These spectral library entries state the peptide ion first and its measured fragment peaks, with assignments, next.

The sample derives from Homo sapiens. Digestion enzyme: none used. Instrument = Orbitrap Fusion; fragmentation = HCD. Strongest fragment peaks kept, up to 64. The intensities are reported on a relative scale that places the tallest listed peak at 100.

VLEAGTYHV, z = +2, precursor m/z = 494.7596
84.044: 7 (immonium E-H2O)
84.081: 12
86.096: 100 (immonium L/I)
101.071: 4
102.055: 4 (immonium E)
110.071: 19 (immonium H)
118.086: 11 (y1)
129.102: 21
132.102: 5
136.076: 5 (immonium Y)
146.573: 3
146.581: 4
146.589: 5
146.597: 10
146.605: 14
146.614: 27
146.623: 12
146.631: 8
146.639: 5
146.646: 4
157.134: 3
173.128: 4
180.102: 13
185.165: 39 (a2)
197.129: 3
199.181: 15
201.123: 6
205.118: 3
212.103: 3
213.160: 30 (b2)
215.139: 4 (int(LE-CO))
216.134: 3
227.176: 10
228.135: 4
229.118: 4
243.134: 5 (int(LE))
255.146: 16 (y2)
301.130: 3 (int(YH))
342.203: 7 (b3)
369.213: 4
413.240: 4 (b4)
418.210: 4 (y3)
429.242: 3
462.223: 3
473.200: 3
477.203: 3
485.779: 4
486.207: 3
486.274: 4
576.278: 12 (y5)
621.374: 3
647.315: 18 (y6)
659.279: 4
705.316: 4
727.324: 19
758.347: 7 (y7-H2O)
761.420: 5
762.401: 11
776.357: 43 (y7)
790.444: 3
810.360: 9
857.470: 4
874.358: 9
889.440: 7 (y8)
ID confidence: 99%

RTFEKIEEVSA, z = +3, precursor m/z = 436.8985
90.055: 33 (y1)
102.055: 13 (immonium E)
120.081: 4 (immonium F)
129.102: 11
131.082: 4
157.108: 4
159.077: 12 (y2-H2O)
177.087: 78 (y2)
183.113: 5
195.113: 10
201.124: 6
213.135: 6
231.098: 4 (int(EE-CO))
240.134: 4
241.082: 6 (int(EE-H2O))
241.130: 5 (b2-NH3)
243.134: 6 (int(IE))
258.157: 5 (b2)
259.093: 8 (int(EE))
358.709: 4
374.230: 5
377.230: 8 (a3)
379.222: 15 (b6-H2O 2+)
388.227: 4 (b6 2+)
401.213: 6
405.225: 14 (b3)
407.216: 11
430.895: 15 (precursor-H2O 3+)
438.751: 4
452.749: 9 (b7 2+)
479.773: 4
489.247: 5
503.273: 5
506.273: 20 (a4)
508.265: 6 (b8-H2O 2+)
517.270: 32 (b8 2+)
533.284: 5
534.268: 67 (b4)
543.802: 6
551.294: 42
551.781: 8
552.807: 33
557.799: 12 (b9-H2O 2+)
560.786: 15
566.804: 100 (b9 2+)
596.323: 17
599.341: 4
601.315: 30 (b10-H2O 2+)
610.320: 66 (b10 2+)
645.337: 5 (b5-NH3)
662.362: 27 (b5)
679.389: 4
728.373: 4
731.384: 4
747.451: 8 (a6)
749.394: 5
773.394: 10
775.446: 6 (b6)
791.405: 3
862.479: 4
872.462: 3
886.478: 4 (b7-H2O)
904.487: 6 (b7)
1102.550: 4
ID confidence: 99%

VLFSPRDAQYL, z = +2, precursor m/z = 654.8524
110.071: 15
120.080: 31 (immonium F)
129.102: 48
132.101: 10 (y1)
136.075: 64 (immonium Y)
157.133: 9
173.486: 13
185.164: 57 (a2)
213.159: 32 (b2)
219.133: 11
295.165: 23 (y2)
352.161: 8
548.776: 19 (y9 2+)
573.062: 10
573.426: 17
573.607: 13
575.306: 9
589.303: 28 (b10 2+)
595.748: 8
600.603: 10
600.698: 9
600.877: 20
600.968: 13
612.966: 10
628.240: 8
631.567: 8
631.669: 10
631.734: 29
631.970: 17
632.813: 9
633.065: 8
633.168: 16
633.370: 21
633.471: 14
633.667: 19
633.764: 9
634.262: 9
638.170: 10
638.664: 9
641.575: 8
645.781: 12
645.846: 9 (precursor-H2O 2+)
646.343: 9 (precursor-NH3 2+)
650.901: 8
658.694: 7
662.400: 12
665.019: 8
668.427: 8
671.888: 10
672.179: 10
677.361: 17
679.187: 7
684.382: 8
690.315: 8
709.417: 7
774.391: 9
802.385: 16
858.484: 7
862.441: 37 (y7)
949.475: 36 (y8)
965.447: 9
986.540: 12 (a9)
1014.537: 65 (b9)
1096.543: 100 (y9)
ID confidence: 99%

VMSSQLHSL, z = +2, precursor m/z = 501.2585
84.044: 5 (immonium Q-NH3)
84.081: 11
85.710: 3
86.060: 3
86.096: 9 (immonium L/I)
101.071: 12 (immonium Q)
102.055: 3
104.053: 13 (immonium M)
110.071: 29 (immonium H)
110.096: 8
113.071: 4
129.102: 6
131.081: 5
155.118: 65
158.100: 3
159.076: 5
201.087: 4
203.121: 69 (a2)
216.098: 3 (int(SQ))
219.080: 3 (int(MS))
219.134: 3 (y2)
223.156: 3 (int(LH-CO))
225.099: 9 (int(HS))
231.116: 32 (b2)
251.151: 8 (int(LH))
285.120: 3 (int(SSQ-H2O))
303.130: 4 (int(SSQ))
318.149: 4 (b3)
338.183: 11 (y3-H2O)
356.193: 20 (y3)
399.225: 3
416.215: 3 (int(SSQL))
416.251: 9
448.581: 3
451.724: 4 (y8 2+)
457.244: 3
469.278: 7 (y4)
469.922: 3
483.250: 3
488.929: 23
489.263: 15
489.598: 6
492.253: 21 (precursor-H2O 2+)
494.932: 6
495.267: 5
515.298: 3
525.279: 7
528.309: 3
531.278: 4
553.274: 11
585.823: 6
597.337: 3 (y5)
602.315: 8
621.341: 9
640.305: 8
656.322: 2
671.865: 17
673.353: 8
684.368: 10 (y6)
753.390: 9 (y7-H2O)
771.400: 100 (y7)
784.434: 4
884.430: 3 (y8-H2O)
902.441: 16 (y8)
ID confidence: 99%